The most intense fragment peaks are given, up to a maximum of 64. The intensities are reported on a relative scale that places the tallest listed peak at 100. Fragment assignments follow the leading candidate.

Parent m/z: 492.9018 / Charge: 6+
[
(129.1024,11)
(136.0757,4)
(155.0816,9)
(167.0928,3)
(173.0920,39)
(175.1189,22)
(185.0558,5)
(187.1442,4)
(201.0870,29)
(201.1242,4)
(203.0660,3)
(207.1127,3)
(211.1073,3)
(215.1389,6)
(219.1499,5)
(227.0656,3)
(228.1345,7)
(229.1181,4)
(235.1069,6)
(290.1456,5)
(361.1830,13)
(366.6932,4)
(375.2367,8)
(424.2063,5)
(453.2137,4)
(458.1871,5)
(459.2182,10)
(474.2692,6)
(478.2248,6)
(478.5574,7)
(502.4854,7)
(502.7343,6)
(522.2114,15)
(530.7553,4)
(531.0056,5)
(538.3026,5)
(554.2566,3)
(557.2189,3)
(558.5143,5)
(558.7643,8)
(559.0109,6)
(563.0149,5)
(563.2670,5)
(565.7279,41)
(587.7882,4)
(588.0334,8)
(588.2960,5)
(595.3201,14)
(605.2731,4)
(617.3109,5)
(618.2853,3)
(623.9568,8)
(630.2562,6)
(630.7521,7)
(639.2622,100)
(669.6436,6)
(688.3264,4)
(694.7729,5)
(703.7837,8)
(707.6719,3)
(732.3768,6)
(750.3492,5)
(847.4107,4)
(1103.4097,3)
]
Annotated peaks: 175.1189 y1 +R, 375.2367 y3 +IS, 538.3026 y4 +Y, 595.3201 y5 +G, 732.3768 y6 +H, 366.6932 y6^2, 847.4107 y7 +D, 424.2063 y7^2, 688.3264 y11^2, 459.2182 y11^3, 623.9568 y15^3, 669.6436 y16^3 +H, 750.3492 y18^3 +EI, 228.1345 b2 +VQ, 458.1871 b4 +DD, 211.1073 b2-NH3, 136.0757 imm. Y
Best candidate: VQDDFVEIHGK[+58.0055]HNERQDDHGYISR 60%
Neutral mass: 2951.367 Da

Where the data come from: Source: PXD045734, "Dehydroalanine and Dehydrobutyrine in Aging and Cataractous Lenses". The sample was prepared from Homo sapiens. Sample details: material: lens fiber cells; extract: urea-insoluble fraction; lens region: cortex. enzyme=trypsin. Spectra from Q Exactive, fragmentation method HCD.